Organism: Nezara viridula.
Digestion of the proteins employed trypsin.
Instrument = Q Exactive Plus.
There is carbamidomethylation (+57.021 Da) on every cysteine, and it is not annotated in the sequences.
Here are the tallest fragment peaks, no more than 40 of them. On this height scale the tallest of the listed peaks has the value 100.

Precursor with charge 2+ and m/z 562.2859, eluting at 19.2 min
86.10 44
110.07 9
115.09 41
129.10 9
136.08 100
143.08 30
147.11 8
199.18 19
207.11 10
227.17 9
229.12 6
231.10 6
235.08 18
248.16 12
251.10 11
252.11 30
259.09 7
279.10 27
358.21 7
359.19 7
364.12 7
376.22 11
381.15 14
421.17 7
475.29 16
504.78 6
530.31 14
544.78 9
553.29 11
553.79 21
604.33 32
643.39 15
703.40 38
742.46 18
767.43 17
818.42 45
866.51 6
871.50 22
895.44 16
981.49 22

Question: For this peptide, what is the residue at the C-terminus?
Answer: Residue: lysine (K).

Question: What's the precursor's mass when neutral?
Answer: First m/z − 1.00728, then × 2: 1122.557 Da.

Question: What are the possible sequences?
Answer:
  AAYDVEVQTK, 99%

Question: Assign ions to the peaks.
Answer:
  136.08 imm Y
  818.42 y7
  115.09 a2
  703.40 y6
  604.33 y5
  143.08 b2
  279.10 internal-YD
  981.49 y8
  475.29 y4
  248.16 y2
  251.10 internal-YD-CO
  376.22 y3
  129.10 y1-H2O
  147.11 y1
  421.17 b4
  359.19 y3-NH3
  358.21 y3-H2O
  229.12 internal-VE

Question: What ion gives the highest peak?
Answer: The peak at m/z 136.08 is imm Y: the immonium ion of tyrosine.

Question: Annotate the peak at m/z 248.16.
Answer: Assignment for m/z 248.16: y2, i.e. the last 2 residues (TK), charge 1+.

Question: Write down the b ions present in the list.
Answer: b2 and b4.